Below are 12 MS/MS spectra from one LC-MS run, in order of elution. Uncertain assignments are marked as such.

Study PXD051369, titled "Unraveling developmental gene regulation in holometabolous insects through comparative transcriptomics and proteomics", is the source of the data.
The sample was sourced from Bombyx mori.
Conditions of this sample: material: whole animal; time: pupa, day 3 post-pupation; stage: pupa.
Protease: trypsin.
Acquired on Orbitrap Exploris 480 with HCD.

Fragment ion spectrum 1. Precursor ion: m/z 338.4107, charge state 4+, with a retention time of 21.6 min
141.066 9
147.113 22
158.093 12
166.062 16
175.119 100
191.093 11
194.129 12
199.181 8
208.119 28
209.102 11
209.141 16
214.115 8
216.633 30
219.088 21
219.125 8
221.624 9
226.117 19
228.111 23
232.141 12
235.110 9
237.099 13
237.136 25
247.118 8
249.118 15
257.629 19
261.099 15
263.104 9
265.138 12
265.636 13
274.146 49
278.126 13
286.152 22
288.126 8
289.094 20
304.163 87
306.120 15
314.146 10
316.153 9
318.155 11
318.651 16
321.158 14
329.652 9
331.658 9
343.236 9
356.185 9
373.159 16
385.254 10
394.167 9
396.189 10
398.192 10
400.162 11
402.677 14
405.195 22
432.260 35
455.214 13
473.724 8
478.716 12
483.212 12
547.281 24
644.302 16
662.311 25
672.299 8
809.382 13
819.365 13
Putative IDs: {"N[-17.0265]AHVHFDDKER": "likely"}
Annotation:
  175.12 y1
  304.16 y2
  274.15 y4²⁺
  432.26 y3
  216.63 y3²⁺
  208.12 y3-NH3²⁺
  662.31 y5
  237.14 int HV
  547.28 y4
  286.15 y2-H2O
  405.20 b4
  289.09 b3-NH3
  209.14 int HV-CO
  644.30 y5-H2O
  306.12 b3
  402.68 b7²⁺
  278.13 a3
  809.38 y6
  265.64 y4-NH3²⁺
  265.14 y4-H2O²⁺
  158.09 y1-NH3
  209.10 int AH
  400.16 int HFD
  396.19 y6-H2O²⁺
  394.17 b7-NH3²⁺
  331.66 y5²⁺
  141.07 a2
  263.10 int FD
  235.11 int FD-CO
  316.15 y7³⁺
  473.72 y7²⁺
  672.30 b6-NH3

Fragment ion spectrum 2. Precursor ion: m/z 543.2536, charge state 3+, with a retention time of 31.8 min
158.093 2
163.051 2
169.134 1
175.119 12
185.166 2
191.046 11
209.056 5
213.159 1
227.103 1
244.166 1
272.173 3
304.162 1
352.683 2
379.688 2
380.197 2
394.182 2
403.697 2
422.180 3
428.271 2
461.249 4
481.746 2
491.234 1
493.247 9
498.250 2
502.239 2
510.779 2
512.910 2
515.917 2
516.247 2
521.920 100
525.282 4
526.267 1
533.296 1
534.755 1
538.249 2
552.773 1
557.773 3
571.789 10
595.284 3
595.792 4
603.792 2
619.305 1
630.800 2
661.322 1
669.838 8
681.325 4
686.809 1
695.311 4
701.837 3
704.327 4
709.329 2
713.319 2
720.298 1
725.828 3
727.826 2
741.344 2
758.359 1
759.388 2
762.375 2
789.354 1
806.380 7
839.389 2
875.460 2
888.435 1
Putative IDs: {"EGGRPM[+15.9949]RPNYQER and a sodium ion in place of a proton (+21.982 Da), position not fixed by the fragments": "probable"}
Annotation:
  521.92 precursor-CH4SO³⁺
  175.12 y1
  191.05 b2-H2O
  571.79 y9-CH4SO²⁺
  806.38 y6
  209.06 b2
  422.18 b4
  595.28 y4
  701.84 y11-NH3²⁺
  603.79 y9²⁺
  158.09 y1-NH3
  394.18 a4
  403.70 y6²⁺
  498.25 int PM[+15.9949]RP
  709.33 y5
  481.75 y7²⁺
  789.35 y6-NH3
  304.16 y2

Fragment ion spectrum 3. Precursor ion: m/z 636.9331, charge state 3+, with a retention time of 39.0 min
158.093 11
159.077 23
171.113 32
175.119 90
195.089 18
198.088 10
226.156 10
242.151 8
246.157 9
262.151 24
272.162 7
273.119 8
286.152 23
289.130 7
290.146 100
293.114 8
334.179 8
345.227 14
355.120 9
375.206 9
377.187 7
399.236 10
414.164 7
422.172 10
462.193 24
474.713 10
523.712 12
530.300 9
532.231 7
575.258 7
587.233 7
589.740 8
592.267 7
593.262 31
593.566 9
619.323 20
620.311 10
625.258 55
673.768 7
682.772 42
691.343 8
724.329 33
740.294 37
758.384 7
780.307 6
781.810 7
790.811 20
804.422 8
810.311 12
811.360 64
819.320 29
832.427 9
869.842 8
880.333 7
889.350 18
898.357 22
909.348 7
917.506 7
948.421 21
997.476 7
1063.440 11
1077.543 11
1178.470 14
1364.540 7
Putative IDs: {"LGTGTDGEN[+0.9840]DHSVYGDDR": "confident"}
Calculated mass: 1907.7769 Da; Error: +0.3 ppm
Annotation:
  290.15 y2
  175.12 y1
  811.36 y7
  625.26 y5
  682.77 y12²⁺
  740.29 y13²⁺
  724.33 y6
  171.11 b2
  819.32 y15²⁺
  462.19 y4
  159.08 int GT
  898.36 y17²⁺
  948.42 y8
  790.81 y14²⁺
  889.35 y17-H2O²⁺
  1178.47 y10
  523.71 y9-NH3²⁺
  158.09 y1-NH3
  1063.44 y9
  474.71 y8²⁺
  869.84 y16²⁺
  273.12 y2-NH3
  589.74 y10²⁺
  781.81 y14-H2O²⁺
  272.16 b3
  532.23 y9²⁺
  1364.54 y12
  673.77 y12-H2O²⁺

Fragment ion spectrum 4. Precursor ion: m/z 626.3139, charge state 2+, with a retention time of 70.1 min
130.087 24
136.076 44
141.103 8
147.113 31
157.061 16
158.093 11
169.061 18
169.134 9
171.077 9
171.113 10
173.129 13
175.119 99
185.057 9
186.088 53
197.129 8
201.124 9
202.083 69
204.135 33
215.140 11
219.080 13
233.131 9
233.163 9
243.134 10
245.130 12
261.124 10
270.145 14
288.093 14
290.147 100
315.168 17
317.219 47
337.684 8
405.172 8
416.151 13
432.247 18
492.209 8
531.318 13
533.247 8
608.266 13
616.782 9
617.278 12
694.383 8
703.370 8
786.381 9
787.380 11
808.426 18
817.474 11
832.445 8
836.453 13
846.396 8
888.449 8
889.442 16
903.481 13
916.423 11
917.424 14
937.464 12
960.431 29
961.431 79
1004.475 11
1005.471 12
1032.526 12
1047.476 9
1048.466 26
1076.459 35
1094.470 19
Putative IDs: {"SNLENYVDIK[+57.0215]": "possible"}
Annotation:
  202.08 b2
  317.22 y2
  136.08 imm. Y
  204.14 y1
  432.25 y3
  808.43 y6
  315.17 b3
  531.32 y4
  937.46 y7
  185.06 b2-NH3
  694.38 y5
  492.21 int NYVD

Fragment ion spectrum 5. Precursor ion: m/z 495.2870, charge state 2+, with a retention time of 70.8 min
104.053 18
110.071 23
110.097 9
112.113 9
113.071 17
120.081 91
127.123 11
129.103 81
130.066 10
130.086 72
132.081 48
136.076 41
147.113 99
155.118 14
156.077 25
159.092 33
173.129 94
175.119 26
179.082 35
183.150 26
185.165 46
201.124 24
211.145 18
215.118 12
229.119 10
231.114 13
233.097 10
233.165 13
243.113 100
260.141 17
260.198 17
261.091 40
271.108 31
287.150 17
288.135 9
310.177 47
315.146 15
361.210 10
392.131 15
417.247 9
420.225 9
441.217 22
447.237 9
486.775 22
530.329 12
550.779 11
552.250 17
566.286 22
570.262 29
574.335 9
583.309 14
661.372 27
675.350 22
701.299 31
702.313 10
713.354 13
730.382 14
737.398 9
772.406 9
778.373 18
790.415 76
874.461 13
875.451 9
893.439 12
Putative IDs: {"[+26.0157]-KAVEEFLK": "likely"}
Annotation:
  147.11 y1
  120.08 imm. F
  129.10 y1-H2O
  130.09 y1-NH3
  486.78 precursor-NH3²⁺
  566.29 b5-NH3
  260.14 y4-NH3²⁺
  260.20 y2
  155.12 b1
  583.31 b5
  730.38 b6
  713.35 b6-NH3
  127.12 a1

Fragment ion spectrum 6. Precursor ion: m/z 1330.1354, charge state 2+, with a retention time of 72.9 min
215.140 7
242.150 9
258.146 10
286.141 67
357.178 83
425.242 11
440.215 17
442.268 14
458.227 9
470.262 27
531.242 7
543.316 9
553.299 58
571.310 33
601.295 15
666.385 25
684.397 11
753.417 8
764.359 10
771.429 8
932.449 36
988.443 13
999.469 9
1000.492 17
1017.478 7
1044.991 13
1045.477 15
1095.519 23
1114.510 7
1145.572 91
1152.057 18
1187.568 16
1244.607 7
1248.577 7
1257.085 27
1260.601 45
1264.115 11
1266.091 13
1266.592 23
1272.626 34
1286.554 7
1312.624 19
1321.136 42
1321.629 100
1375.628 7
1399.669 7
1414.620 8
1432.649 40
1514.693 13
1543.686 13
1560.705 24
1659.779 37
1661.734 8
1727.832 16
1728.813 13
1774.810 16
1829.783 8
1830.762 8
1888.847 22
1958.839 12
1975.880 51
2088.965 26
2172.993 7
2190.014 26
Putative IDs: unassigned

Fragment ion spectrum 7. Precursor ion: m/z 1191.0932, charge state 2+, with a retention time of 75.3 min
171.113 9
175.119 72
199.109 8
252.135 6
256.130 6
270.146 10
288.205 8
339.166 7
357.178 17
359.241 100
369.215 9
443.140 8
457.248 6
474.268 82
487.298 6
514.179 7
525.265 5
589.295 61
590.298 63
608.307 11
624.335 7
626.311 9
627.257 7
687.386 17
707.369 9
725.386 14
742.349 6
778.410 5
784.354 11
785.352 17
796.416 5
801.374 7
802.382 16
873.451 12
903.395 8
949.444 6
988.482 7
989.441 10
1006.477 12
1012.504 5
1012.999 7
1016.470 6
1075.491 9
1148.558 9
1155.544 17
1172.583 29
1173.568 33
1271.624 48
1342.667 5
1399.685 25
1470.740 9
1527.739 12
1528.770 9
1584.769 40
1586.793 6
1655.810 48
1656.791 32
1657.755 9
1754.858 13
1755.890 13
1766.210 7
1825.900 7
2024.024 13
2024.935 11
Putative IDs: {"TPASPTAVAGGAGAPVSDADAELQAR selected as M+1": "confident"}
Calculated mass: 2379.1666 Da
Annotation:
  175.12 y1
  1271.62 y12
  1655.81 y18
  1584.77 y17
  1399.69 y14
  687.39 y6
  357.18 b4
  725.39 b8
  2024.02 y22
  1754.86 y19
  1527.74 y16
  873.45 y8
  608.31 b7-H2O
  270.15 b3
  1075.49 y10
  1470.74 y15
  707.37 b8-H2O
  626.31 b7
  369.22 int PTAV
  171.11 a2
  199.11 b2
  1825.90 y20
  988.48 y9
  1013.00 y22²⁺+i
  339.17 b4-H2O
  252.14 b3-H2O
  487.30 y4
  256.13 int PAS
  1342.67 y13
  525.27 int PASPTA
  796.42 b9
  1012.50 y22²⁺
  778.41 b9-H2O

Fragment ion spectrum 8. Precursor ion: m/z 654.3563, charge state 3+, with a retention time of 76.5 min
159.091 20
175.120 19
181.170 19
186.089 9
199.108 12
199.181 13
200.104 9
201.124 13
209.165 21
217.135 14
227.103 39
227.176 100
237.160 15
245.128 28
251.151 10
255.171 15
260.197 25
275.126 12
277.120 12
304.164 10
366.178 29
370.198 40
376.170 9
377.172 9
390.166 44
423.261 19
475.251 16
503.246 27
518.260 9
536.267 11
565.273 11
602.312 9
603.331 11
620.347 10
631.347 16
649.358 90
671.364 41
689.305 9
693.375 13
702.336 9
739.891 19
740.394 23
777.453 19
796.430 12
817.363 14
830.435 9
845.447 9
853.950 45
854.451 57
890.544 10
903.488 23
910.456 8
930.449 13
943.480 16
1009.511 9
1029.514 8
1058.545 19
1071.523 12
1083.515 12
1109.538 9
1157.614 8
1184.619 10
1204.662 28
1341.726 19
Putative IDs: {"[+42.0106]-LVDLHHGEQLKPEYLK": "probable"}
Calculated mass: 1960.0418 Da; Error: +2.7 ppm
Annotation:
  227.18 a2
  649.36 y5
  854.45 y14²⁺+i
  853.95 y14²⁺
  390.17 int PEY
  671.36 y11²⁺
  370.20 b3
  227.10 int PE
  366.18 int DLH
  1204.66 y10
  260.20 y2
  903.49 y15²⁺
  740.39 y12²⁺+i
  423.26 y3
  777.45 y6
  739.89 y12²⁺
  1341.73 y11
  631.35 y5-H2O
  943.48 b8
  237.16 b2-H2O
  255.17 b2
  199.11 int PE-CO
  275.13 int HH
  1071.52 b9
  796.43 y13²⁺
  536.27 b9²⁺
  1184.62 b10
  620.35 b5
  890.54 y7
  251.15 int LH
  845.45 y14-NH3²⁺
  518.26 int KPEY

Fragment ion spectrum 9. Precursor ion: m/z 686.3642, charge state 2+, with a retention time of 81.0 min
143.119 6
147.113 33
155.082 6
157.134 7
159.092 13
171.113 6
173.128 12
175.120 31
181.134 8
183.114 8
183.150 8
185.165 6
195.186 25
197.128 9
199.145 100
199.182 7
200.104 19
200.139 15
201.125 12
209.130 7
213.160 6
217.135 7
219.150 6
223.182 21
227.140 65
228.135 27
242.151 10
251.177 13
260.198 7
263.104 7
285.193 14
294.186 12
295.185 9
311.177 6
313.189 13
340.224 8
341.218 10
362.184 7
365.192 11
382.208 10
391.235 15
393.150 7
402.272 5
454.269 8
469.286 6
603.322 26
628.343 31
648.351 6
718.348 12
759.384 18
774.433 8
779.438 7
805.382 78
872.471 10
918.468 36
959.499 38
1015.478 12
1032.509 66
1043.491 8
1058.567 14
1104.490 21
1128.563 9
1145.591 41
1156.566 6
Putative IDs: {"[+42.0106]-AIINISDNTNVR": "likely"}
Annotation:
  199.15 a2
  805.38 y7
  1032.51 y9
  227.14 b2
  1145.59 y10
  918.47 y8
  175.12 y1
  228.14 int IN
  603.32 y5
  200.14 int IN-CO
  201.13 int IS
  1015.48 y9-NH3
  718.35 y6
  173.13 int IS-CO
  341.22 int IIN
  1128.56 y10-NH3
  340.22 b3
  183.11 int IS-H2O
  454.27 b4
  209.13 b2-H2O

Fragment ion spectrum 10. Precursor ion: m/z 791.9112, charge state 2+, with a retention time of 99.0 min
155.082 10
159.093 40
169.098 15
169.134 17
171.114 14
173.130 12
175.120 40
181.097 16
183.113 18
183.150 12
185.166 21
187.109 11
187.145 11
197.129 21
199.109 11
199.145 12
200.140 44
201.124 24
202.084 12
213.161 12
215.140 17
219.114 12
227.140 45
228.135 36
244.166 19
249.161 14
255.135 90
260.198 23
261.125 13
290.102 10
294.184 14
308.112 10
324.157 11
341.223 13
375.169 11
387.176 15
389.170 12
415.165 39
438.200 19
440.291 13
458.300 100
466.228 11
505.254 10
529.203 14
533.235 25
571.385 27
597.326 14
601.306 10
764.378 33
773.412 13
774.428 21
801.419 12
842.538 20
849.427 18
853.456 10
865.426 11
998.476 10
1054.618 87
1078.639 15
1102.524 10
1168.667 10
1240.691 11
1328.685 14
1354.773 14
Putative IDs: {"[+26.0157]-IDC[+57.0215]NPDGTILPTIK": "probable"}
Calculated mass: 1581.8072 Da; Error: +0.4 ppm
Annotation:
  458.30 y4
  255.14 b2
  1054.62 y10
  227.14 a2
  415.17 b3
  571.39 y5
  260.20 y2
  842.54 y8
  387.18 a3
  529.20 b4
  1328.69 y12
  597.33 int PDGTIL
  440.29 y4-H2O
  1168.67 y11

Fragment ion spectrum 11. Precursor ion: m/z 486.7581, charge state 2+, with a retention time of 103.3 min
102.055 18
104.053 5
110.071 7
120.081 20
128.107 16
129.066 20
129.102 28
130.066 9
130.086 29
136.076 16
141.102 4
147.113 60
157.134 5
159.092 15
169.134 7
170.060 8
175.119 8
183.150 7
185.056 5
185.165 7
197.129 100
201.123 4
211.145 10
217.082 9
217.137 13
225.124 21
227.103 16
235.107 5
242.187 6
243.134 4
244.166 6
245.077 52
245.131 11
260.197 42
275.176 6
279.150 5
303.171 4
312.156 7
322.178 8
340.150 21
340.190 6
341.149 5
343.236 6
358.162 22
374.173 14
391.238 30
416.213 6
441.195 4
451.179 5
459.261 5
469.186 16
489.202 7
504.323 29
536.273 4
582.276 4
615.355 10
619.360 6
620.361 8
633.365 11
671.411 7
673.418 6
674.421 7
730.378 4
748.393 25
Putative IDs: {"EID[-18.0106]ELMLK": "possible", "EIDE[-18.0106]LMLK": "unlikely", "E[-18.0106]IDELMLK": "unlikely"}
The peaks do not settle the modification site.
Annotation (top candidate):
  147.11 y1
  260.20 y2
  391.24 y3
  130.09 y1-NH3
  504.32 y4
  129.10 y1-H2O
  340.15 b3
  225.12 b2-H2O
  102.06 a1
  374.17 int ELM
  633.37 y5
  615.36 y5-H2O
  312.16 a3
  242.19 y2-H2O
  104.05 imm. M
  451.18 b4-H2O
  243.13 b2
  730.38 y6
  582.28 b5

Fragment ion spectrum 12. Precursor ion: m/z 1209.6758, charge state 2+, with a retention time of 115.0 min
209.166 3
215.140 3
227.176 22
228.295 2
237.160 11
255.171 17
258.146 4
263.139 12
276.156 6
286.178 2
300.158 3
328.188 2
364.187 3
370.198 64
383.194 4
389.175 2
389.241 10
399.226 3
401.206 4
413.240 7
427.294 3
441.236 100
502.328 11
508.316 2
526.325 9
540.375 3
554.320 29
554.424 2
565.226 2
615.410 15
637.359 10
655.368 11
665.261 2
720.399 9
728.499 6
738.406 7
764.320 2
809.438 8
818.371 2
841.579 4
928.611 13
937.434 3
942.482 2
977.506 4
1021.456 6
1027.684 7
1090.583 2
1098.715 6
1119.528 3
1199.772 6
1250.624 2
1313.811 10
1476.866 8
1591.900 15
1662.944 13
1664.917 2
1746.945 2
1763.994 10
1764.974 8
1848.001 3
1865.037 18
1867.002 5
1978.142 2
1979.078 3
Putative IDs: {"[+42.0106]-LVDAITTADYNTAVSLILLLEK": "probable"}
Calculated mass: 2417.3305 Da; Error: +2.7 ppm
Annotation:
  441.24 b4
  370.20 b3
  554.32 b5
  227.18 a2
  1865.04 y17
  255.17 b2
  1591.90 y14
  615.41 y5
  928.61 y8
  1662.94 y15
  237.16 b2-H2O
  655.37 b6
  502.33 y4
  637.36 b6-H2O
  1313.81 y12
  1763.99 y16
  389.24 y3
  526.33 a5
  1476.87 y13
  809.44 b8-H2O
  738.41 b7-H2O
  413.24 a4
  1027.68 y9
  728.50 y6
  1199.77 y11
  1098.72 y10
  276.16 y2
  258.15 y2-H2O
  401.21 int DAIT
  841.58 y7
  300.16 int DAI
  399.23 int VDAI
  215.14 int IT
  1848.00 y17-NH3
  427.29 int SLIL
  286.18 int AIT
  1746.95 y16-NH3
  942.48 b9